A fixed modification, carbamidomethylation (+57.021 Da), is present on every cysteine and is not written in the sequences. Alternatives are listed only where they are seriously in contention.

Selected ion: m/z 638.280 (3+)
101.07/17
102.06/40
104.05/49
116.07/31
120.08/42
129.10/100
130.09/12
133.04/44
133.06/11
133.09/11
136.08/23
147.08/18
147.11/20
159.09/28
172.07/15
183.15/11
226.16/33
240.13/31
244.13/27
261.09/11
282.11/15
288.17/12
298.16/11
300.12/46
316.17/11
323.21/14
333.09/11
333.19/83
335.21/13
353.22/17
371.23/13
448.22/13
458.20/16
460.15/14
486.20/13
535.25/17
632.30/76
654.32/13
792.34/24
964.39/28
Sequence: EKLFGNMEGDCPSDWK - confident, 99%
Modifications: only the fixed ones
Formula: C82H121N21O28S2
Theoretical neutral mass: 1911.8131 Da
Bond coverage: 8 of 15
Source protein: Transferrin receptor protein 1 (TFRC, P02786)
Protein positions: 343-358
Organism: Homo sapiens
Peak assignments:
102.06	a1
104.05	immonium M
120.08	immonium F
129.10	y1-H2O
130.09	y1-NH3
133.04	immonium C(cam)
147.11	y1
159.09	immonium W
172.07	internal GN
240.13	b2-H2O
261.09	internal ME
282.11	internal PSD-H2O
300.12	internal PSD
316.17	y2-NH3
333.09	internal GDC
333.19	y2
353.22	b3-H2O
371.23	b3
448.22	y3
460.15	internal DCPS
486.20	internal PSDW
535.25	y4
632.30	y5
792.34	y6
964.39	y8

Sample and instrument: Source organism: Homo sapiens. Experimental condition: strain: EBV-transformed B-lymphoblastoid cell line; material: cells; medium: RPMI with 10% fetal calf serum; extract: HLA-DQ bound peptides, anti-DQ affinity purification and acid elution; method: nano-LC C18, Q Exactive data-dependent acquisition, positive mode. Fragmented using HCD.